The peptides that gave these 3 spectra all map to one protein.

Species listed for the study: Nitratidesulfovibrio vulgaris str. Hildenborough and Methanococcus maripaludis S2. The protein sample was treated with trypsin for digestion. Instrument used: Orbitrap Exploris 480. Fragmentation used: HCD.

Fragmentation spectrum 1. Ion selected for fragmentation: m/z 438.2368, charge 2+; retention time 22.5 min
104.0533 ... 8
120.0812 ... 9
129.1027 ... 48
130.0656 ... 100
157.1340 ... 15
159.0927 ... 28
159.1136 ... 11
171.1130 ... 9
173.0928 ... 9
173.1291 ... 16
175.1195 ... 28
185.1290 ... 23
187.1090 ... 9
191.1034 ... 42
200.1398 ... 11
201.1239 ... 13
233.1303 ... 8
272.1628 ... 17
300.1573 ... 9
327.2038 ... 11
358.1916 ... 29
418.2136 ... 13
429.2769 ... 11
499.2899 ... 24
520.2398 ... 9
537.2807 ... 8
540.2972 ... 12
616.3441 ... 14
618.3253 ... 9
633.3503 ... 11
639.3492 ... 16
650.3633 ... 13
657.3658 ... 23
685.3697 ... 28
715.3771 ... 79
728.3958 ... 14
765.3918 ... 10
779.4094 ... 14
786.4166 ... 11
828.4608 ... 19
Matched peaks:
m/z 191.1034: y_2+
m/z 200.1398: b_2+
m/z 499.2899: b_5+
m/z 685.3697: b_6+
m/z 786.4166: b_7+
m/z 173.0928: y_2-H2O+
m/z 159.0927: Imm-W
Match: AKGLEWTA
Conf.: confident, 98%
Other contenders: none close

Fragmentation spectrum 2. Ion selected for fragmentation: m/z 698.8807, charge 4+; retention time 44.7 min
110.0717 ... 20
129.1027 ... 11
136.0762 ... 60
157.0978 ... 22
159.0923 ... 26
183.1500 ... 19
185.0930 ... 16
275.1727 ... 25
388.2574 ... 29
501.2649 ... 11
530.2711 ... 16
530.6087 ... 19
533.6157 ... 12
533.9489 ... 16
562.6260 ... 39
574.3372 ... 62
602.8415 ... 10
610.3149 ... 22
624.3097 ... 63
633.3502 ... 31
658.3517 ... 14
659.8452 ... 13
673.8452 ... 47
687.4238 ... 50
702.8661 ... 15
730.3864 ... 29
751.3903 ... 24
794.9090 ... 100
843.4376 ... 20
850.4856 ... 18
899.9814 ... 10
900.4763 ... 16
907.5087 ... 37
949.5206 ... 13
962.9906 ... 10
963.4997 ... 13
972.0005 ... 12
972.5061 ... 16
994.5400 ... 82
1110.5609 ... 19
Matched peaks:
m/z 275.1727: y_3+
m/z 388.2574: y_4+
m/z 574.3372: y_5+
m/z 687.4238: y_6+
m/z 850.4856: y_7+
m/z 907.5087: y_8+
m/z 994.5400: y_9+
m/z 602.8415: y_11++
m/z 185.0930: b_2+
m/z 1110.5609: b_9+
m/z 624.3097: b_10++
m/z 673.8452: b_11++
m/z 730.3864: b_12++
m/z 794.9090: b_13++
m/z 530.2711: b_13+++
m/z 843.4376: b_14++
m/z 562.6260: b_14+++
m/z 899.9814: b_15++
m/z 972.0005: b_17++
m/z 129.1027: y_1-H2O+
m/z 962.9906: b_17-H2O++
m/z 963.4997: b_17-NH3++
m/z 157.0978: a_2+
m/z 110.0717: Imm-H
m/z 136.0762: Imm-Y
m/z 159.0923: Imm-W
m/z 530.6087: b_13+++ isotope
m/z 900.4763: b_15++ isotope
m/z 972.5061: b_17++ isotope
Match: SPWATRPWQHVLEPLSGYLWLGAK
Conf.: confident, 99%
Other contenders: none close

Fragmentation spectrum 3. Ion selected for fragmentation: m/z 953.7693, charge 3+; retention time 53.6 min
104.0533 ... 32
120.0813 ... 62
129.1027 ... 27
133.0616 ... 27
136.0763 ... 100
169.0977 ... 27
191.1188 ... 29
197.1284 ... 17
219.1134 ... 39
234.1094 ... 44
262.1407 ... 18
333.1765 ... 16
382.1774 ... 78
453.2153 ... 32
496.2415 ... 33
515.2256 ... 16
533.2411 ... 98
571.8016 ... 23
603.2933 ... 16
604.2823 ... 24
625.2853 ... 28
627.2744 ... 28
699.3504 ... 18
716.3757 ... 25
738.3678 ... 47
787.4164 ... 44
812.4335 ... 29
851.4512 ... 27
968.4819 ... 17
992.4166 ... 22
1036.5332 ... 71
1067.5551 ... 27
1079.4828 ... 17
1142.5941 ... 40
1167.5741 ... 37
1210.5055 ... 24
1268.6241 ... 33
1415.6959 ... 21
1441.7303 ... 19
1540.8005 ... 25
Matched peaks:
m/z 262.1407: y_2+
m/z 333.1765: y_3+
m/z 496.2415: y_4+
m/z 625.2853: y_5+
m/z 738.3678: y_6+
m/z 851.4512: y_7+
m/z 1036.5332: y_9+
m/z 1167.5741: y_10+
m/z 1268.6241: y_11+
m/z 1415.6959: y_12+
m/z 219.1134: b_2+
m/z 382.1774: b_3+
m/z 453.2153: b_4+
m/z 1079.4828: b_11+
m/z 129.1027: y_1-H2O+
m/z 699.3504: y_12-H2O++
m/z 191.1188: a_2+
m/z 169.0977: int(AP)
m/z 104.0533: Imm-M
m/z 120.0813: Imm-F
m/z 136.0763: Imm-Y
Match: AFYAPTGGAQDMYAFTMGQILEYADK
Conf.: fairly confident, 90%
Other contenders: none close

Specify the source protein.
CDP-glucose-4,6-dehydratase, putative (DVU_0073, Q72FZ0, Nitratidesulfovibrio vulgaris).

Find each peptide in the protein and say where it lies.
SPWATRPWQHVLEPLSGYLWLGAK (218-241), AFYAPTGGAQDMYAFTMGQILEYADK (333-358), AKGLEWTA (361-368).

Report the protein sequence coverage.
16%, that is 58 of 368 residues.